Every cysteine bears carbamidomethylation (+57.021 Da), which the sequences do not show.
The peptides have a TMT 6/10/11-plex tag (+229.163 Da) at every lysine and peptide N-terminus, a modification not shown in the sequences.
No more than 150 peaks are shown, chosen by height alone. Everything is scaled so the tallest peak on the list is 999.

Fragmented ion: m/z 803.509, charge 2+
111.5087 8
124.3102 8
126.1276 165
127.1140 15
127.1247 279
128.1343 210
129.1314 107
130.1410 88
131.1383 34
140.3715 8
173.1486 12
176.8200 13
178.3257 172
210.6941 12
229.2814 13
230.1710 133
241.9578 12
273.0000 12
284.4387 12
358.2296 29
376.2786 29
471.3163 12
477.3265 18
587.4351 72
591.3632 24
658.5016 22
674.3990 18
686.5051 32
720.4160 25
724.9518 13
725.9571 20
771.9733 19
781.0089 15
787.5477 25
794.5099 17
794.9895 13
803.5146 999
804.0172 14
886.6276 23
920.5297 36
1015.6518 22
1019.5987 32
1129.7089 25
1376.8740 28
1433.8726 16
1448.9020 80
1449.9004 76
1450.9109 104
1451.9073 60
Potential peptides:
  KVTVENTK, 99%
Mods: only the fixed ones | Cleavages seen: 7 of 7 | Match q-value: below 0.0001 | Organism: Homo sapiens | Measured neutral mass: 1605.003 Da | Order not shown by the fragments: none
Peaks accounted for:
- 126.1276: tag reporter
- 127.1247: tag reporter
- 128.1343: tag reporter
- 129.1314: tag reporter
- 130.1410: tag reporter
- 131.1383: tag reporter
- 230.1710: whole tag
- 376.2786: y1+
- 477.3265: y2+
- 587.4351: b1+
- 591.3632: y3+
- 658.5016: a2+
- 686.5051: b2+
- 720.4160: y4+
- 787.5477: b3+
- 794.5099: p-H2O++
- 794.9895: p-NH3++
- 803.5146: p++
- 804.0172: p++ M+1
- 886.6276: b4+
- 920.5297: y6+
- 1015.6518: b5+
- 1019.5987: y7+
- 1129.7089: b6+

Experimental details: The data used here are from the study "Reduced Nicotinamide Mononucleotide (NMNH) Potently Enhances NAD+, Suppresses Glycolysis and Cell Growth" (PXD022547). Species of origin: Homo sapiens. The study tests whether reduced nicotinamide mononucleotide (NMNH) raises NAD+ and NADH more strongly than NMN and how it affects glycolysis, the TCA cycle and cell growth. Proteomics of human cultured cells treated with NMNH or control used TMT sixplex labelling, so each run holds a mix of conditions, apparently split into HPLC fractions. The sample: material: cultured cells. The protease used was trypsin. The measurements used Orbitrap Fusion Lumos as the mass spectrometer and HCD for fragmentation.